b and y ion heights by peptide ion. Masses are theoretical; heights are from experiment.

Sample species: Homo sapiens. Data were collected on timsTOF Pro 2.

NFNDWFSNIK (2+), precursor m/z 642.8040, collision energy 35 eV
(461.272, 100) y4
(491.188, 79) b4
(608.340, 70) y5
(794.420, 49) y6
(1023.489, 52) y8

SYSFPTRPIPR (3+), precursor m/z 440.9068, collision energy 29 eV
(251.103, 35) b2
(338.135, 62) b3
(385.256, 31) y3
(418.759, 55) y7^2
(482.309, 99) y4
(492.293, 62) y8^2
(535.809, 100) y9^2
(617.341, 60) y10^2
(739.457, 38) y6
(836.510, 40) y7

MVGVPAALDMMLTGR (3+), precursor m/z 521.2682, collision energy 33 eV
(288.138, 82) b3
(333.188, 66) y3
(387.206, 100) b4
(446.272, 41) y4
(484.259, 46) b5
(555.296, 12) b6
(577.313, 66) y5
(588.299, 51) y11^2
(626.333, 17) b7
(708.353, 27) y6
(739.417, 23) b8
(823.380, 69) y7
(854.444, 69) b9
(936.464, 30) y8
(985.485, 41) b10
(1007.501, 18) y9
(1078.538, 24) y10
(1175.591, 12) y11

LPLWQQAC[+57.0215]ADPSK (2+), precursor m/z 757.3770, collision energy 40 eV
(211.144, 63) b2
(234.145, 68) y2
(324.228, 56) b3
(331.198, 71) y3
(446.225, 37) y4
(510.307, 68) b4
(517.262, 65) y5
(638.366, 46) b5
(677.292, 56) y6
(748.329, 22) y7
(766.425, 28) b6
(837.462, 39) b7
(876.388, 100) y8
(1004.447, 80) y9
(1068.530, 6) b9
(1183.556, 96) b10
(1190.526, 50) y10
(1303.610, 30) y11
(1367.641, 6) b12
(1400.663, 54) y12

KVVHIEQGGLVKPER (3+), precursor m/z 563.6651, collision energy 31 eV
(401.214, 99) y3
(529.309, 71) y4
(531.309, 100) b10^2
(628.378, 82) y5
(798.483, 60) y7
(948.526, 87) b9
(1112.606, 68) y10
(1225.690, 48) y11

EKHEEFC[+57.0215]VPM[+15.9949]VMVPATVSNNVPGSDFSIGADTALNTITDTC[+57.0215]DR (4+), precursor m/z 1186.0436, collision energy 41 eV
(290.146, 48) y2
(450.177, 23) y3
(491.219, 53) y8^2
(530.232, 55) b8^2
(548.240, 5) y9^2
(551.224, 42) y4
(604.782, 80) y10^2
(640.301, 56) y11^2
(666.251, 50) y5
(690.825, 58) y12^2
(767.299, 100) y6
(767.330, 5) b12^2
(812.368, 32) y15^2
(816.865, 46) b13^2
(880.383, 51) y7
(912.426, 41) y17^2
(951.433, 37) b16^2
(981.431, 46) y8
(1059.456, 20) b8
(1095.474, 29) y9
(1101.505, 26) b19^2
(1158.526, 38) b20^2
(1208.061, 43) b21^2
(1208.558, 38) y10
(1279.595, 28) y11
(1327.604, 56) y25^2
(1328.614, 57) b24^2
(1380.642, 23) y12
(1386.127, 25) b25^2
(1495.669, 62) y13
(1503.177, 32) b27^2
(1632.722, 26) b13

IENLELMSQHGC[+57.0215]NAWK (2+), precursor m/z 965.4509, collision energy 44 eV
(470.261, 39) b4
(599.304, 79) b5
(712.388, 54) b6
(735.324, 40) y6
(843.428, 47) b7
(872.383, 39) y7
(930.460, 80) b8
(1000.442, 73) y8
(1087.474, 70) y9
(1218.514, 63) y10
(1331.598, 100) y11

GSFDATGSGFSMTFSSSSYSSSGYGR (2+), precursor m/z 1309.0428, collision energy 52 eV
(292.129, 8) b3
(452.225, 90) y4
(478.193, 99) b5
(539.257, 64) y5
(579.241, 71) b6
(626.289, 86) y6
(713.321, 70) y7
(723.294, 50) b8
(780.316, 57) b9
(876.385, 43) y8
(927.384, 100) b10
(963.417, 54) y9
(1050.449, 64) y10
(1137.481, 31) y11
(1145.457, 61) b12
(1224.513, 41) y12
(1472.629, 17) y14
(1480.605, 53) b15
(1654.669, 17) b17

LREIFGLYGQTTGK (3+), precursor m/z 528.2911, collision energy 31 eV
(305.182, 68) y3
(377.690, 88) y7^2
(399.235, 43) b3
(406.230, 37) y4
(512.319, 39) b4
(534.288, 25) y5
(591.310, 100) y6
(659.388, 35) b5
(716.409, 82) b6
(754.373, 60) y7
(829.493, 76) b7
(867.457, 28) y8
(924.479, 37) y9
(992.556, 42) b8

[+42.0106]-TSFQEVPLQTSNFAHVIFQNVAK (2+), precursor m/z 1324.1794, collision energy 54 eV
(559.320, 100) y5
(635.267, 90) b5
(706.388, 59) y6
(734.336, 93) b6
(819.472, 72) y7

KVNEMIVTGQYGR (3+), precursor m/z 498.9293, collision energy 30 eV
(395.204, 60) y3
(580.284, 59) y5
(602.297, 100) b5
(681.331, 64) y6
(715.381, 27) b6
(780.400, 42) y7

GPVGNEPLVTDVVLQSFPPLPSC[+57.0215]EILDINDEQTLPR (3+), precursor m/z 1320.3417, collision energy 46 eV
(272.172, 33) y2
(311.171, 40) b4
(372.206, 39) y6^2
(385.256, 4) y3
(554.257, 26) b6
(858.432, 25) y7
(863.462, 37) b9
(950.459, 46) y16^2
(964.510, 16) b10
(972.474, 19) y8
(1085.559, 30) y9
(1104.054, 100) y19^2
(1177.589, 4) y20^2
(1178.605, 36) b12
(1200.585, 10) y10
(1221.104, 27) y21^2
(1277.674, 21) b13
(1341.676, 5) y23^2
(1390.758, 24) b14
(1391.210, 41) y24^2
(1440.744, 28) y25^2
(1518.816, 9) b15

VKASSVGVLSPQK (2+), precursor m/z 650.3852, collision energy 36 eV
(228.171, 33) b2
(299.208, 36) b3
(386.240, 19) b4
(459.256, 78) y4
(572.340, 29) y5
(728.430, 100) y7
(841.514, 30) b9